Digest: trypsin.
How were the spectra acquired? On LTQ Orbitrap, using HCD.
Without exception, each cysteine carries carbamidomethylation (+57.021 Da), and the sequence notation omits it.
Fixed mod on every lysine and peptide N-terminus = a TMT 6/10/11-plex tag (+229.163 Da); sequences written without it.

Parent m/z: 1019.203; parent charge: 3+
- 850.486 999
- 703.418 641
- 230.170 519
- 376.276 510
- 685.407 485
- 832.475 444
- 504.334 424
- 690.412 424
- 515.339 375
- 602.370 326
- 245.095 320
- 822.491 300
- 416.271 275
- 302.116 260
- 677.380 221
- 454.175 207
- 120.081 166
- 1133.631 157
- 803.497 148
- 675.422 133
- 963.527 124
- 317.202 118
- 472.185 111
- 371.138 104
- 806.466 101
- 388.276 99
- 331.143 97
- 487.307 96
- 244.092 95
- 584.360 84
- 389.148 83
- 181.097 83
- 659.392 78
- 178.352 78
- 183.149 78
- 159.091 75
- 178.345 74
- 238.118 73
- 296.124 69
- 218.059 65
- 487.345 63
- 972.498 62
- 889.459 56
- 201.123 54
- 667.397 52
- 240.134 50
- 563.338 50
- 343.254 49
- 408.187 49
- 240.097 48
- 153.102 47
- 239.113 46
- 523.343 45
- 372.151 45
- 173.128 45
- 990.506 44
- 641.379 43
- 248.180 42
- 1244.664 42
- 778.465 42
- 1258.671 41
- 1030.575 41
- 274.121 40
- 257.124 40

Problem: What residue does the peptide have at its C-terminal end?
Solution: Lysine, i.e. K.

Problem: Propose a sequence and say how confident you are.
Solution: SVVSTFPM(+15.99)GSTVLDQQLGCLWQK
Estimated probability: 0.85
Also possible: SVVSTFP(+15.99)MGSTVLDQQLGCLWQK (prob. 0.10)
Same sequence; the site is what is uncertain.

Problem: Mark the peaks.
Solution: b6 (850.486) | b5 (703.418) | tag ion (230.170) | y1 (376.276) | b5-H2O (685.407) | b6-H2O (832.475) | y2 (504.334) | y3 (690.412) | b3 (515.339) | b4 (602.370) | internal PM(+15.99) (245.095) | a6 (822.491) | b2 (416.271) | internal PM(+15.99)G (302.116) | imm F (120.081) | y7 (1133.631) | y4 (803.497) | a5 (675.422) | y5 (963.527) | b1 (317.202) | a2 (388.276) | internal LGC (331.143) | y2-NH3 (487.307) | internal DQ (244.092) | b4-H2O (584.360) | internal PM(+15.99)GS (389.148) | imm W (159.091) | internal GC (218.059) | a3 (487.345) | internal TV (201.123) | internal DQQ (372.151) | internal TV-CO (173.128) | y8-NH3 (1244.664) | b8-CH4SO (1030.575) | internal CL (274.121) | internal QQ (257.124)

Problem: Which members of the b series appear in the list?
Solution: b1, b2, b3, b4, b5 and b6.

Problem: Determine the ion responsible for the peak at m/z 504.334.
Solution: m/z 504.334 = y2; the last 2 residues (QK), charge 1+.

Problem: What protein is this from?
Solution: WD repeat-containing protein 1 (WDR1, O75083, Homo sapiens), residues 267 to 289.

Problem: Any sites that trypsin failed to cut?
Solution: None present.